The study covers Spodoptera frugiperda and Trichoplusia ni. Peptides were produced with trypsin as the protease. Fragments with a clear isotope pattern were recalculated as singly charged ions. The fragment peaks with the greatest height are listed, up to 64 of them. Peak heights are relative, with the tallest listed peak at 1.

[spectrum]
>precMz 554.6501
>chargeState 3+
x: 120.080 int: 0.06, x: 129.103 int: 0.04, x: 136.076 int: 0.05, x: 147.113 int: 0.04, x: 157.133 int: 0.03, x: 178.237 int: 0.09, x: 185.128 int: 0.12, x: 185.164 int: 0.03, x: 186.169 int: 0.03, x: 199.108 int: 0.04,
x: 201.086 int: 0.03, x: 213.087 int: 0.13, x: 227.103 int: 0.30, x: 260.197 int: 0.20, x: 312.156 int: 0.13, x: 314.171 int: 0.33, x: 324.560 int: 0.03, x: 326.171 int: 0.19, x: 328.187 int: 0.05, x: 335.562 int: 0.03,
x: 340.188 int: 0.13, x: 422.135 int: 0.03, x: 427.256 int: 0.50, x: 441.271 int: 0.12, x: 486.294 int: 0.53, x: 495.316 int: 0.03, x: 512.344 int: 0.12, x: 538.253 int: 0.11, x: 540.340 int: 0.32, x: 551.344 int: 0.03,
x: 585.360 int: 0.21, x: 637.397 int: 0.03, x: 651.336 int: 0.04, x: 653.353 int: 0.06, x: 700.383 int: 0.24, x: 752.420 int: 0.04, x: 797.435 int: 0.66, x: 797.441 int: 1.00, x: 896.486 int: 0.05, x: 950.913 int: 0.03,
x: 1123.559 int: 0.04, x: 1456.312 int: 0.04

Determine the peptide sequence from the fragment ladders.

Given a precursor m/z of 554.6501 and a charge of 3+, the neutral mass equals 1660.928 Da.

The y series is read from the C-terminus and starts from water plus a proton (19.018):
y1 147.113: +128.095 = K
y2 260.197: +113.084 = L/I
y4 486.294: +226.097 = a gap consistent with E + P
y5 585.360: +99.066 = V
y6 700.383: +115.023 = D
y7 797.441: +97.058 = P
From the last y ion to the whole peptide (MH+): 864.49 = an unassigned stretch

b ions in order from the N-terminus, measured from a proton (1.007):
b2 185.128: +184.121 = a gap consistent with A + L/I
b3 314.171: +129.043 = E
b4 427.256: +113.085 = L/I
b5 540.340: +113.084 = L/I
b6 637.397: +97.057 = P

Between the cleavages of b 637.397 and y 797.441, by the precursor mass: 228.11 = a gap consistent with D + L/I, or E + V, or M + P, or N + N

So far the sequence reads [184.121 Da]ELLP[228.11 Da]PDV[226.097 Da]LK, with masses in place of the unread parts. L = Leu or Ile.

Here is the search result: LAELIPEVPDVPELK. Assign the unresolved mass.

The gap of 184.121 is LA, calculated 184.121.
The gap of 228.11 is EV, calculated 228.111.
The gap of 226.097 is PE, calculated 226.095.
Whole peptide: calculated 1660.929 Da, measured 1660.928.

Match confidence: almost certain, 99%
Explained peaks: 797.441: y7, 486.294: y4, 427.256: b4, 314.171: b3, 540.340: b5, 227.103: internal PE, 700.383: y6, 585.360: y5, 260.197: y2, 326.171: internal PEV, 213.087: internal PD, 340.188: internal IPE, 312.156: internal VPD, 185.128: b2, 512.344: a5, 538.253: internal PEVPD, 651.336: internal PDVPEL, 199.108: internal PE-CO, 147.113: y1, 129.103: y1-H2O, 637.397: b6, 157.133: a2, 201.086: internal AE